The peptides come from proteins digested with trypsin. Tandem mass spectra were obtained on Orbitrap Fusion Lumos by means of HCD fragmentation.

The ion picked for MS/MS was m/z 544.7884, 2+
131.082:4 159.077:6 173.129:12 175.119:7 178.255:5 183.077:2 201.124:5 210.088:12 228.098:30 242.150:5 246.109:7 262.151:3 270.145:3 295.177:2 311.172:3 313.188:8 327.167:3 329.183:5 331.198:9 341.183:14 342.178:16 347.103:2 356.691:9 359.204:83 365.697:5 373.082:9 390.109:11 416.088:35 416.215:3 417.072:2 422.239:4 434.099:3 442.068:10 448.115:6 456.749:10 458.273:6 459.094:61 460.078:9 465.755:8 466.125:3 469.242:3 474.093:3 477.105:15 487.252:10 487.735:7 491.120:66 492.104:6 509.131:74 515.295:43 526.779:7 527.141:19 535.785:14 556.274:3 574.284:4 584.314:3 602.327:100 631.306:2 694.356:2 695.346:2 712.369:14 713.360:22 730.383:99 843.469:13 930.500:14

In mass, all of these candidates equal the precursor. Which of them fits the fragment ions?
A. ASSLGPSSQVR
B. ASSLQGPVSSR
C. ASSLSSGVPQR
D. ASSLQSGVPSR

Choice D (ASSLQSGVPSR).

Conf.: near certain, 99%
Marked peaks:
131.082: a2
159.077: b2
173.129: SL-CO internal
175.119: y1
201.124: SL internal
228.098: b3-H2O
242.150: LQ internal
246.109: b3
262.151: y2
311.172: SLQ-H2O internal
329.183: SLQ internal
341.183: b4-H2O
342.178: y3-NH3
356.691: y7-H2O²⁺
359.204: y3
365.697: y7²⁺
416.215: SSLQ internal
422.239: y8²⁺
456.749: y9-H2O²⁺
458.273: y4
465.755: y9²⁺
469.242: b5-H2O
487.252: b5
515.295: y5
535.785: precursor-H2O²⁺
556.274: b6-H2O
574.284: b6
584.314: y6-H2O
602.327: y6
631.306: b7
712.369: b8-H2O
843.469: y8
930.500: y9